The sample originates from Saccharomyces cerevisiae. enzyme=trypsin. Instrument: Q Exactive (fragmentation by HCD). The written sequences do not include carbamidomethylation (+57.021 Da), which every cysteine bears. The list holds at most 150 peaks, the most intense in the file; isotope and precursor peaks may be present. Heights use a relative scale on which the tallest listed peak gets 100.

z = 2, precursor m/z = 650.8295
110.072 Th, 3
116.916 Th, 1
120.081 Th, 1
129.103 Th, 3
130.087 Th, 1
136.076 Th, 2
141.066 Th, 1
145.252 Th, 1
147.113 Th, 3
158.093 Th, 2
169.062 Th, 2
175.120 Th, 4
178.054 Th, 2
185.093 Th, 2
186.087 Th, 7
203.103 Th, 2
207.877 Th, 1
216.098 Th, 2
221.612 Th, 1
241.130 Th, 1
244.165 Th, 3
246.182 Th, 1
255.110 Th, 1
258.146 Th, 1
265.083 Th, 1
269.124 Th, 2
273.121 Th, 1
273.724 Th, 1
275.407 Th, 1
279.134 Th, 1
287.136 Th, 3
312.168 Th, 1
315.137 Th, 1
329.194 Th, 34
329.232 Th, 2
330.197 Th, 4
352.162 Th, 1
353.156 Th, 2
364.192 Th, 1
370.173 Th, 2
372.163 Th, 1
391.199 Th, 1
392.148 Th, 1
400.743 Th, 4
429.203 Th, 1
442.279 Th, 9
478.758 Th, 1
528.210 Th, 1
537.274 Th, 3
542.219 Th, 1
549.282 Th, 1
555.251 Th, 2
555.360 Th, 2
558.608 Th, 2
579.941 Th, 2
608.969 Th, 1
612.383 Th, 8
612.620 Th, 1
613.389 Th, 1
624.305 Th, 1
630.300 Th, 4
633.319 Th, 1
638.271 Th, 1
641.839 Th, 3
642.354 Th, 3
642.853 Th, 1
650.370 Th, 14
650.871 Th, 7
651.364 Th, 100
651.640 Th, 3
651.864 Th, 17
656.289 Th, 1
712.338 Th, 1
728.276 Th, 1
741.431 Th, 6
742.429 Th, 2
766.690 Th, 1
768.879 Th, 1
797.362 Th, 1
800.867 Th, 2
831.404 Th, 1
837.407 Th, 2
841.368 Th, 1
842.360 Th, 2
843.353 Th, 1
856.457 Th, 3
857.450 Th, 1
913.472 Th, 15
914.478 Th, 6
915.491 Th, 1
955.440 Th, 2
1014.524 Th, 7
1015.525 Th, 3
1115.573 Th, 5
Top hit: ANTTGDEGIIPGR (prob. 99%)
Chemical formula: C53H89N17O21 | Calculated mass: 1299.6419 Da | Cleavages seen: 10 of 12 | Species: Saccharomyces cerevisiae | Observed mass: 1299.644 Da | Stretches of unproven order: A1-N2, P11-G12
Annotated peaks: 175.120 y1, 329.194 y3, 442.279 y4, 555.360 y5, 612.383 y6, 741.431 y7, 856.457 y8, 913.472 y9, 1014.524 y10, 1115.573 y11, 186.087 b2, 287.136 b3, 312.168 y3-NH3, 549.282 y11-H2O++, 169.062 b2-NH3, 269.124 b3-H2O, 370.173 b4-H2O, 542.219 b6-H2O, 841.368 b9-H2O, 842.360 b9-NH3, 955.440 b10-NH3, 158.093 a2, 185.093 TT-H2O internal, 203.103 TT internal, 216.098 NT internal, 330.197 y3 isotope, 613.389 y6 isotope, 742.429 y7 isotope, 914.478 y9 isotope, 1015.525 y10 isotope